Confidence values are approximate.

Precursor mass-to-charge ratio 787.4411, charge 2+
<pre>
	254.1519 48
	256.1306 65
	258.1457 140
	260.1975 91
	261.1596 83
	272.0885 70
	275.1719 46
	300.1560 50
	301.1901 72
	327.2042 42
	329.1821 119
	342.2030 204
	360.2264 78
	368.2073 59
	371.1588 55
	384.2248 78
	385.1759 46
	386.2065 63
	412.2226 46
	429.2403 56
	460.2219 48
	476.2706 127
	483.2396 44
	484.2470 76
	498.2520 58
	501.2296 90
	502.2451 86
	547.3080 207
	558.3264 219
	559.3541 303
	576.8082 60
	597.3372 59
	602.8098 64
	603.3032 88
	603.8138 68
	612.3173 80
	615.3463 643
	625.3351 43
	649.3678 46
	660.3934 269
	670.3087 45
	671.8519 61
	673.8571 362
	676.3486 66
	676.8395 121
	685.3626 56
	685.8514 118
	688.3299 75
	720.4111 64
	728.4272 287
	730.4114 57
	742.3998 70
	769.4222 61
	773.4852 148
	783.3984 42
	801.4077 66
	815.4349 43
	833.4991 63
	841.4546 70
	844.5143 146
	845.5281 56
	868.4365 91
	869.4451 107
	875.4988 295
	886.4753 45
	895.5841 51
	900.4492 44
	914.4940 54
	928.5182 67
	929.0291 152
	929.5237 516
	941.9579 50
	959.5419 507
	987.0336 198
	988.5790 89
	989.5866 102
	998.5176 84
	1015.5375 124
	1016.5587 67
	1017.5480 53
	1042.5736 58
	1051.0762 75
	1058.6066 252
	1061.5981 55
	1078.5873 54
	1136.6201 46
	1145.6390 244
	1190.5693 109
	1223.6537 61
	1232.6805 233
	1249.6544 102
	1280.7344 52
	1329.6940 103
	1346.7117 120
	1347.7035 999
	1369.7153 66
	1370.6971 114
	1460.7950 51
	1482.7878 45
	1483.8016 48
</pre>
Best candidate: LIDSSVDAIIATDLK (high)
Mods: none; Calculated monoisotopic mass: 1572.8611 Da; Share of listed intensity explained: 38%; Backbone bonds with an ion: 12 of 14; Protein: histidine kinase (MXAN_6866, Q1CX90); Protein positions: 453-467; Observed mass: 1572.868 Da; Residues whose order the peaks leave open: T12-D13, L14-K15
Fragment matches: 260.20 = y2, 300.16 = int(DAI), 342.20 = b3, 429.24 = b4, 476.27 = y4, 498.25 = b5-H2O, 547.31 = y5, 615.35 = b6, 660.39 = y6, 773.49 = y7, 783.40 = b8-H2O, 801.41 = b8, 844.51 = y8, 914.49 = b9, 959.54 = y9, 1058.61 = y10, 1145.64 = y11, 1232.68 = y12, 1329.69 = y13-H2O, 1347.70 = y13, 1460.80 = y14
Probable co-eluting peptide: SGLQDPNRPIGSFIFLGPTGVGK, 3+, precursor 786.43. Ions: 258.15 = b3, 360.23 = y4, 386.21 = b4, 501.23 = b5, 558.33 = y6, 728.43 = y8, 875.50 = y9, 988.58 = y10

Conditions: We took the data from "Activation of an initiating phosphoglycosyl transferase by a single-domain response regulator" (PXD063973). The sample was prepared from Myxococcus xanthus DK 1622. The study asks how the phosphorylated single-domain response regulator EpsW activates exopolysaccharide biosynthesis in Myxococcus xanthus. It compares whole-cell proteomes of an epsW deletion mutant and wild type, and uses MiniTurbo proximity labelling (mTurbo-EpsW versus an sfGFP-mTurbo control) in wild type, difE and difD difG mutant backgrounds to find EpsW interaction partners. Sample details: strain: DK1622 background; material: cells. The proteins underwent trypsin digestion. These are HCD spectra acquired on Orbitrap Exploris 480.